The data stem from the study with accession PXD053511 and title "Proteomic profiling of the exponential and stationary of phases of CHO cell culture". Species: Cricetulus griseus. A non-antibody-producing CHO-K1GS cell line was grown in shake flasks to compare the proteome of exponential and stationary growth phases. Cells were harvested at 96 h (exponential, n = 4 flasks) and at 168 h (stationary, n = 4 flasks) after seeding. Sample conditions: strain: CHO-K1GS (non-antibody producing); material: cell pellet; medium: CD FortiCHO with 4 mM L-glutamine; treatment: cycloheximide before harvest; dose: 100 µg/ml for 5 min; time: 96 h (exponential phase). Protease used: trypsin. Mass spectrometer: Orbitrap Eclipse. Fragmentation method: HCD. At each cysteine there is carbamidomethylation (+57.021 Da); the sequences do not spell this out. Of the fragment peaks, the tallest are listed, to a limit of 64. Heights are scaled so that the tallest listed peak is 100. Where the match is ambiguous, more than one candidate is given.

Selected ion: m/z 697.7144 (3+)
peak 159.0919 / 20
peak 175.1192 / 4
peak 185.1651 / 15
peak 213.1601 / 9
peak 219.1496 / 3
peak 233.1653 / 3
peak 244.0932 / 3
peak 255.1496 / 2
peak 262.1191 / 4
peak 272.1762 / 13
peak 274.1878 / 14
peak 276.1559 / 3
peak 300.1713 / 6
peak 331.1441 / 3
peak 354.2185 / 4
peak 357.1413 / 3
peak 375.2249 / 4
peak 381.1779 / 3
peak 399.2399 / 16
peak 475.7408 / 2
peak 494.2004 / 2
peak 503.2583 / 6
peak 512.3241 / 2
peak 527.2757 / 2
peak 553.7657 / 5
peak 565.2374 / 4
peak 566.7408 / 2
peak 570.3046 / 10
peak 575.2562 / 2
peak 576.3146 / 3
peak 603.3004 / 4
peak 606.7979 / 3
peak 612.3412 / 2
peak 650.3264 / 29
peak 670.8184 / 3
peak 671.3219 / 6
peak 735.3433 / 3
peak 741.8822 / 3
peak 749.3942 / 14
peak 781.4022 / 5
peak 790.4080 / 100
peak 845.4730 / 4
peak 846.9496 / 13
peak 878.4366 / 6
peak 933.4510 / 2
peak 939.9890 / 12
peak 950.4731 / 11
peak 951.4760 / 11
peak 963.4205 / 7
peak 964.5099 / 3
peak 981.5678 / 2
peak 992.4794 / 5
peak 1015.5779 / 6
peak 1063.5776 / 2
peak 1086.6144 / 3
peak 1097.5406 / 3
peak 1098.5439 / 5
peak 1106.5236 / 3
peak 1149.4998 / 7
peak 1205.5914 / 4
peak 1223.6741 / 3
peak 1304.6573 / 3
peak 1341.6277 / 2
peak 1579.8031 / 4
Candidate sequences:
- VLWIPGSDHAGIATQAVVEK - 0.99
Calculated mass: 2090.1160 Da; Intensity explained: 56%; Bonds covered: 10 of 19; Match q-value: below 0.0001; Precursor neutral mass: 2090.121 Da; Order taken from the database: V1-L2, G6-D8, G11-I12, A13-V17, E19-K20
Fragment matches: 159.0919 [imm. W]; 185.1651 [a2]; 213.1601 [b2]; 272.1762 [int(LW-CO)]; 276.1559 [y2]; 300.1713 [int(LW)]; 357.1413 [int(PGSD)]; 375.2249 [y3]; 399.2399 [b3]; 494.2004 [int(PGSDH)]; 503.2583 [b9^2]; 512.3241 [b4]; 565.2374 [int(PGSDHA)]; 612.3412 [y12^2]; 741.8822 [y15^2]; 781.4022 [y16-H2O^2]; 790.4080 [y16^2]; 845.4730 [y8]; 846.9496 [y17^2]; 939.9890 [y18^2]; 1015.5779 [y10]; 1086.6144 [y11]; 1223.6741 [y12]; 1579.8031 [y16]